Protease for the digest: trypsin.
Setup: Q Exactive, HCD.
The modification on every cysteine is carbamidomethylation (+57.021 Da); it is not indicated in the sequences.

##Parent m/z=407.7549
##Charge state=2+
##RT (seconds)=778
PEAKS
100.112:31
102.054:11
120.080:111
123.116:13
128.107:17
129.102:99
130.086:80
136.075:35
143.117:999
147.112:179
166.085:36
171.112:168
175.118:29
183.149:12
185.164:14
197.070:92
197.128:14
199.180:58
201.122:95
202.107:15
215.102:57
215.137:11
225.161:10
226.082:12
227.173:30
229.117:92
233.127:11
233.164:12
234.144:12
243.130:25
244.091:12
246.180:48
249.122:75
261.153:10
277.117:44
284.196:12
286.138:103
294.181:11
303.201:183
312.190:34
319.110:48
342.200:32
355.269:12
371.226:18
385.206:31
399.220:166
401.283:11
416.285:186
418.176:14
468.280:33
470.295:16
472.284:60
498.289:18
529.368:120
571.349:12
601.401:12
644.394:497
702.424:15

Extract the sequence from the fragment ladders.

A neutral mass of 813.495 Da follows from the precursor at m/z 407.7549 with charge 2+.

y-ion series, C-terminus onward, starting at 19.018 (water plus a proton):
y1 147.112: +128.094 = K
y2 246.180: +99.068 = V
y3 303.201: +57.021 = G
y4 416.285: +113.084 = L/I
y5 529.368: +113.083 = L/I
y6 644.394: +115.026 = D
Subtract the last y ion from the whole peptide (MH+): 170.11 = a gap that may be A + V, or G + L/I (this step gives no order)

Beginning at a proton (1.007), read the b ions from the N-terminus:
b2 171.112: +170.105 = a gap that may be A + V, or G + L/I (this step gives no order)
b3 286.138: +115.026 = D
b4 399.220: +113.082 = L/I

Together the steps give [gap 170.105]DLLGVK, with each open stretch written as its mass. Each L may be isoleucine.

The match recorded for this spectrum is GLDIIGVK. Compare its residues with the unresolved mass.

170.105 Da is GL, whose residues add up to 170.106.
Calculated mass 813.496 Da; observed 813.495 Da.

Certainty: 99%
Ion assignments: y1-H2O+ at 129.102, y1-NH3+ at 130.086, a2+ at 143.117, y1+ at 147.112, b2+ at 171.112, int II-CO at 199.180, int LD-CO at 201.122, int II at 227.173, int LD at 229.117, y2+ at 246.180, int IIG at 284.196, b3+ at 286.138, y3+ at 303.201, int LDI at 342.200, a4+ at 371.226, b4+ at 399.220, y4+ at 416.285, y5+ at 529.368, y6+ at 644.394